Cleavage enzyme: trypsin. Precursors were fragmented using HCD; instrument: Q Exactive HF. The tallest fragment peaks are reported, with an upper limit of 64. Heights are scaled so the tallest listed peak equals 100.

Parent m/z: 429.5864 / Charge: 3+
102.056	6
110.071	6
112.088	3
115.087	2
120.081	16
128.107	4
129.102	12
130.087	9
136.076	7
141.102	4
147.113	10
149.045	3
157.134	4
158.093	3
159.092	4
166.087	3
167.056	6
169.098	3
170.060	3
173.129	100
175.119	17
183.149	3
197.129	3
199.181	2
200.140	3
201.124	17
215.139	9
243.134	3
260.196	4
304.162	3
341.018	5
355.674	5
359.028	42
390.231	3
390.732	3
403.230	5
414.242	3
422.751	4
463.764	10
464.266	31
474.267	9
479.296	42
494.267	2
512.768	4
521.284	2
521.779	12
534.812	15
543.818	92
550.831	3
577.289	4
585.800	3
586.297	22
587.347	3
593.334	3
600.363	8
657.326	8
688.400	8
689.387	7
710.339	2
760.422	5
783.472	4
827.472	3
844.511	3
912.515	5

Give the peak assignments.
  102.056 immonium E
  112.088 immonium R-NH3
  158.093 y1-NH3
  173.129 a2
  175.119 y1
  197.129 int. TL-H2O
  201.124 b2
  215.139 int. TL
  243.134 int. LE
  304.162 y2
  403.230 y3
  414.242 y7-NH3 2+
  422.751 y7 2+
  474.267 y4
  479.296 y8 2+
  534.812 y9-H2O 2+
  543.818 y9 2+
  587.347 y5
  600.363 y10 2+
  688.400 y6
  827.472 y7-NH3

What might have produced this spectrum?
1. SLEIRTLAVER [firm, 99%]

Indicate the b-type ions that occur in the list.
b2.

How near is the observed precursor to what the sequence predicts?
Calculation gives m/z 429.5857, hence an error of +1.5 ppm.

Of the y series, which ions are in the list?
y1, y2, y3, y4, y5, y6, y7, y8, y9 and y10.

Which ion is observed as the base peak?
The peak at m/z 173.129 is a2: the first 2 residues (SL), charge 1+, minus CO.